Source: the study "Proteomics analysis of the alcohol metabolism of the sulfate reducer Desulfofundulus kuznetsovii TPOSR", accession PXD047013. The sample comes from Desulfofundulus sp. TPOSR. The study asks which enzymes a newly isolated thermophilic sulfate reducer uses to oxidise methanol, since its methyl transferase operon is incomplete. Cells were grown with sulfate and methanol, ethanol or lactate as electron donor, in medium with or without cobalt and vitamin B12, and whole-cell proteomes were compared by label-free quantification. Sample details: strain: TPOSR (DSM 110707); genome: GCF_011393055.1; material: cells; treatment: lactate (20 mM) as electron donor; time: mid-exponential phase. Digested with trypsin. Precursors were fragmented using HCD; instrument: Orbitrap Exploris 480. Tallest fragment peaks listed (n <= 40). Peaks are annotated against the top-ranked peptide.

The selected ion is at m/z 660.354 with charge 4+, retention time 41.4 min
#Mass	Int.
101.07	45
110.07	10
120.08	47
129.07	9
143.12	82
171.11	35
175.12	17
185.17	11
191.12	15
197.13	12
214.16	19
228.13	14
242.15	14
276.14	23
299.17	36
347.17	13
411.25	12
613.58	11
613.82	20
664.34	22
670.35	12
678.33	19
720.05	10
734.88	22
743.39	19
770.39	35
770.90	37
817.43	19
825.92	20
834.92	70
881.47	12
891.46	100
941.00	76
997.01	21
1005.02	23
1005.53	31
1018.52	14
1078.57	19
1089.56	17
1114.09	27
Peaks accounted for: y1 at 175.12, y3 at 411.25, y7 at 881.47, y8 at 1018.52, y9 at 1089.56, y10^2 at 613.82, y11^2 at 678.33, y12^2 at 734.88, y13^2 at 770.39, y14^2 at 834.92, y15^2 at 891.46, y16^2 at 941.00, y17^2 at 1005.02, y17^3 at 670.35, y18^2 at 1078.57, y19^2 at 1114.09, b2 at 171.11, b3 at 299.17, b20^3 at 743.39, y14-H2O^2 at 825.92, a2 at 143.12, int QI-CO at 214.16, int VQ at 228.13, int QI at 242.15, int FQ at 276.14, int AFQ at 347.17, Imm-Q at 101.07, Imm-H at 110.07, Imm-F at 120.08, y13^2 isotope at 770.90, y17^2 isotope at 1005.53
Match: AVQIAFQVLEALEHAHENNIVHR
Reliability: almost certain
Elemental formula: C117H184N36O34; Calculated monoisotopic mass: 2637.3776 Da; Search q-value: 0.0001; Neutral mass: 2637.387 Da